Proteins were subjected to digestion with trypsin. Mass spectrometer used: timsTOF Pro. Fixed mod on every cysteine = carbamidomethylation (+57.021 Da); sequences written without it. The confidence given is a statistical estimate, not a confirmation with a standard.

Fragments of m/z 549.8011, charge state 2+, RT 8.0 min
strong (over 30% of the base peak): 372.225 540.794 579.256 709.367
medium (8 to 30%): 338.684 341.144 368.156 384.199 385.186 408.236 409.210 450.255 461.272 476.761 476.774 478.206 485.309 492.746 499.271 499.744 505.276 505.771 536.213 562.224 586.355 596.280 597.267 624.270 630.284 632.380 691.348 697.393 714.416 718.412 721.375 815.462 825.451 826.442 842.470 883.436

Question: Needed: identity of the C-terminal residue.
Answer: K = lysine.

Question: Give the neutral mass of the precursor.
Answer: Multiplying (m/z − 1.00728) by 2 gives a neutral mass of 1097.588 Da.

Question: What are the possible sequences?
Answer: QQQQTLPAGK
Estimated probability: 0.99
Could also be: nothing close

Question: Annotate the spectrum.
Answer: 372.225 y4, 485.309 y5, 586.355 y6, 714.416 y7, 842.470 y8, 385.186 b3, 697.393 y7-NH3, 825.451 y8-NH3, 476.761 y9-H2O²⁺, 368.156 b3-NH3, 596.280 b5-H2O, 597.267 b5-NH3, 709.367 b6-H2O, 540.794 precursor-H2O²⁺

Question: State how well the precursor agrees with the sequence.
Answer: The m/z should be 549.7987 in theory, so the error is +4.3 ppm.

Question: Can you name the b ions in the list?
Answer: b3.